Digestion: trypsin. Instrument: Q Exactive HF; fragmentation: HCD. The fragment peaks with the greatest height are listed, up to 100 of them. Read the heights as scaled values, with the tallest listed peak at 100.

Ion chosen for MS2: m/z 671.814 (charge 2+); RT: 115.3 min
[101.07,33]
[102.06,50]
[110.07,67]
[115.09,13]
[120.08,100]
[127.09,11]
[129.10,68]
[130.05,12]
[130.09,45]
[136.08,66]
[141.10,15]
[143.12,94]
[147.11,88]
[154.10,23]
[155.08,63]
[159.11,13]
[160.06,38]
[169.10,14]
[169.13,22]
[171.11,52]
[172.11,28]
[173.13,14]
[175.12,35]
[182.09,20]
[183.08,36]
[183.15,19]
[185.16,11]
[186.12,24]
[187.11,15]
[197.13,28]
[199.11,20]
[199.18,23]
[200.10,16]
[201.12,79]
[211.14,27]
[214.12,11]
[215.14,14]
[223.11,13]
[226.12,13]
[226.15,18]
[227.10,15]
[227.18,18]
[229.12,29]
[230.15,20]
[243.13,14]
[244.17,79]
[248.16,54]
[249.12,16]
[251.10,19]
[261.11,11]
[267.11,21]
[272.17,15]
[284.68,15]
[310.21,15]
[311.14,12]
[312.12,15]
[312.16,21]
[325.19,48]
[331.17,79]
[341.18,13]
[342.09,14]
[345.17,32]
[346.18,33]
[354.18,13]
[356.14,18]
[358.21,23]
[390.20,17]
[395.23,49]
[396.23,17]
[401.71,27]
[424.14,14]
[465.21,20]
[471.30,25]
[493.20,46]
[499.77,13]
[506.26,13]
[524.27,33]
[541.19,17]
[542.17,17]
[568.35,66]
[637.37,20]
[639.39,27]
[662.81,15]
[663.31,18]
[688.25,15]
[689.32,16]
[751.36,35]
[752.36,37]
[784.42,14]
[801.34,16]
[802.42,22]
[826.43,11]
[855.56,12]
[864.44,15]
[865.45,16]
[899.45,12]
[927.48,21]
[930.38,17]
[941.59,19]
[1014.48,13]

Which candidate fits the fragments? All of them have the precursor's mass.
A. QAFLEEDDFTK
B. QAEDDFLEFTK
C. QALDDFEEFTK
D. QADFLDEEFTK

Option B, QAEDDFLEFTK. Count the b and y ions that match: 4 for A, 9 for B, 5 for C and 5 for D.

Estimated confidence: 0.99
Annotated peaks: 101.07 = a1, 102.06 = imm E, 120.08 = imm F, 129.10 = y1-H2O, 130.09 = y1-NH3, 147.11 = y1, 172.11 = a2, 182.09 = b2-H2O, 183.08 = b2-NH3, 200.10 = b2, 230.15 = y2-H2O, 248.16 = y2, 311.14 = b3-H2O, 312.12 = b3-NH3, 390.20 = internal FLE, 395.23 = y3, 506.26 = y4-H2O, 524.27 = y4, 541.19 = b5-H2O, 542.17 = b5-NH3, 637.37 = y5, 662.81 = precursor-H2O^2+, 663.31 = precursor-NH3^2+, 688.25 = b6-H2O, 784.42 = y6, 801.34 = b7-H2O, 899.45 = y7, 930.38 = b8-H2O, 1014.48 = y8